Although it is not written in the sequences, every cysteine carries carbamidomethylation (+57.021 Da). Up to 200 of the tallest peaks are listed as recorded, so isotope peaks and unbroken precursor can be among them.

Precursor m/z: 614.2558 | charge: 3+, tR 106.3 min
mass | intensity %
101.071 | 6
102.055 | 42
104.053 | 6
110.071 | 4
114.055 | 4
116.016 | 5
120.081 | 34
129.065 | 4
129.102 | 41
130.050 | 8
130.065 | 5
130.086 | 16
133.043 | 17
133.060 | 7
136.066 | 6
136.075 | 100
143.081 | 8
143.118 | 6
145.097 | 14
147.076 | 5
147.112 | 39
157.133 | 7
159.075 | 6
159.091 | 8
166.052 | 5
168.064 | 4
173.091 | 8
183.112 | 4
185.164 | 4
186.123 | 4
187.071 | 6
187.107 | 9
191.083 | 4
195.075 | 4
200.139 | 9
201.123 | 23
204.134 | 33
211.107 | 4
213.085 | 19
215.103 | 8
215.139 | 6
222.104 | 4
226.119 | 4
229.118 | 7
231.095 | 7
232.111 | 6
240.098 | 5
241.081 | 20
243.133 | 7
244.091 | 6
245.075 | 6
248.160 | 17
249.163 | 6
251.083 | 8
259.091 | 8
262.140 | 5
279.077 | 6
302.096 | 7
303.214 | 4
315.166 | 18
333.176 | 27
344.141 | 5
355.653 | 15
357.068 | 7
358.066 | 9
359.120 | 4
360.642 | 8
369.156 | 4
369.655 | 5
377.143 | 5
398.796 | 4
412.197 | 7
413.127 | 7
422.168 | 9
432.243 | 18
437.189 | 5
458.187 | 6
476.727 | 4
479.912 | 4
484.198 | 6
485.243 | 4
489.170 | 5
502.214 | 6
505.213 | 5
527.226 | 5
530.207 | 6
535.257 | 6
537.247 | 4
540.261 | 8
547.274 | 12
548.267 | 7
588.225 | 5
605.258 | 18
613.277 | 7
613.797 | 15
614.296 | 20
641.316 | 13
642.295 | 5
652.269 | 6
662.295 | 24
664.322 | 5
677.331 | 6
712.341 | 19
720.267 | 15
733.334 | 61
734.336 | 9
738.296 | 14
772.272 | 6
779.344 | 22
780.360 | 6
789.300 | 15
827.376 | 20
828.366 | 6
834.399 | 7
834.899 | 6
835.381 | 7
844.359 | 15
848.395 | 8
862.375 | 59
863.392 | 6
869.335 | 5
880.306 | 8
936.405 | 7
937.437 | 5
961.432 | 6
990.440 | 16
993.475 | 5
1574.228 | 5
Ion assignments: 147.112 (y1), 204.134 (y2), 333.176 (y3), 432.243 (y4), 547.274 (y5), 662.295 (y6), 733.334 (y7), 862.375 (y8), 961.432 (y9), 215.103 (b2), 344.141 (b3), 458.187 (b4), 605.258 (b5), 880.306 (b7), 129.102 (y1-18), 130.086 (y1-17), 186.123 (y2-18), 315.166 (y3-18), 844.359 (y8-18), 588.225 (b5-17), 187.107 (a2), 302.096 (int. ADD), 359.120 (int. DEN), 377.143 (int. NFD), 102.055 (Imm-E), 120.081 (Imm-F), 133.043 (Imm-C(cam)), 734.336 (y7 isotope)
Hits:
1. VDENFDCVEADDVEGK, probability 99%
Modifications: only the fixed ones | Chemical formula: C75H113N19O33S | Theoretical neutral mass: 1839.7469 Da | Error: -0.7 ppm | Species: Homo sapiens

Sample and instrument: The biological material was derived from Homo sapiens. The sample: material: colorectal tissue, microdissected cells (FFPE); clinical group: normal mucosa. The digesting enzyme was trypsin. Acquired with HCD fragmentation.